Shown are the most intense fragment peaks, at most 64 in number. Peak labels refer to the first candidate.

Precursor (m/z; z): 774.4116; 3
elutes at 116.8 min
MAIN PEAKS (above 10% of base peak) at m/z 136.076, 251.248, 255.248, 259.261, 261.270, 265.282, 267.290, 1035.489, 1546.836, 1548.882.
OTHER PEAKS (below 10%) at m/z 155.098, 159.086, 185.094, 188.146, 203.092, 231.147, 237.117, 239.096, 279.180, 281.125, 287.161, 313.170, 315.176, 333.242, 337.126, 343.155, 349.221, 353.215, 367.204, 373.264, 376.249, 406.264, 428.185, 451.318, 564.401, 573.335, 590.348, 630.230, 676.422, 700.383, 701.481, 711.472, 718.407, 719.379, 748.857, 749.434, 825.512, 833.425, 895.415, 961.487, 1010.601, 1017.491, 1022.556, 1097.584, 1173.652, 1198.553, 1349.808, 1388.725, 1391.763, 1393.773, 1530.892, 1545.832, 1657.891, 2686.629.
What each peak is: 451.32 [y1], 564.40 [y2], 711.47 [y3], 825.51 [y4], 1010.60 [y6], 406.26 [b1], 590.35 [b3], 718.41 [b4], 833.43 [b5], 1035.49 [b7], 1198.55 [b8], 700.38 [b4-18], 1017.49 [b7-18], 136.08 [imm(Y)]
First choice: [TMTpro]-TPSQDSDYINANFIK[TMTpro] (highly likely)
Precursor mass error: -2.9 ppm
Share of listed intensity explained: 14%
Residues the ladder does not order: P2-S3, S6-D7, N10-A11

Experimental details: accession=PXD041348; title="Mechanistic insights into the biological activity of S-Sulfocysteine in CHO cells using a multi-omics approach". The sample originates from Cricetulus griseus. Experimental condition: run type: fraction series; strain: CHO-K1 GS; material: cells; extract: tryptic peptides, high pH reversed-phase fraction; fraction: fraction 3. Proteolytic enzyme: trypsin. The mass spectrometer used for acquisition was timsTOF Pro.